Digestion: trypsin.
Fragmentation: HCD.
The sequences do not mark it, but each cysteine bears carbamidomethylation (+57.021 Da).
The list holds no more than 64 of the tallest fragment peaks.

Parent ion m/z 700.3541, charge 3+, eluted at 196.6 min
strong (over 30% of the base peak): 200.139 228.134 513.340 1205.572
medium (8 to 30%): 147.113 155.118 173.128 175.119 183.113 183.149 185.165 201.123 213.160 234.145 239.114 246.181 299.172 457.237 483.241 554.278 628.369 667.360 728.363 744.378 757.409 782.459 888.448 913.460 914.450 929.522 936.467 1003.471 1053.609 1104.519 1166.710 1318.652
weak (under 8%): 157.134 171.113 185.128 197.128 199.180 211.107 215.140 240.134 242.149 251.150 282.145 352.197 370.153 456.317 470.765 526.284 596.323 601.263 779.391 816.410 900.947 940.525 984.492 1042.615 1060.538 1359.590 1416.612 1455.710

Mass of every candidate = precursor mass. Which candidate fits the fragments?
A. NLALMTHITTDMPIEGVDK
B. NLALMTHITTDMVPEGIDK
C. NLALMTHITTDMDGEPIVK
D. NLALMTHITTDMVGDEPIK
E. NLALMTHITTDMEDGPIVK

E
A count of matched b and y ions gives 13 for A, 13 for B, 15 for C, 13 for D and 17 for E.

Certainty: 99%
Fragment matches:
y1+ 147.113
int(LA-CO) 157.134
int(LA) 185.128
int(IV-CO) 185.165
int(IT-H2O) 197.128
a2+ 200.139
b2-NH3+ 211.107
int(IV) 213.160
int(IT) 215.140
b2+ 228.134
int(TH) 239.114
y2+ 246.181
int(HI) 251.150
b3-NH3+ 282.145
b3+ 299.172
int(THI) 352.197
int(MTH) 370.153
y4+ 456.317
int(LMTH) 483.241
y5+ 513.340
y6+ 628.369
y13++ 728.363
y7+ 757.409
y8+ 888.448
y16++ 900.947
y17++ 936.467
y18-NH3++ 984.492
y9+ 1003.471
y10+ 1104.519
y11+ 1205.572
y12+ 1318.652
y13+ 1455.710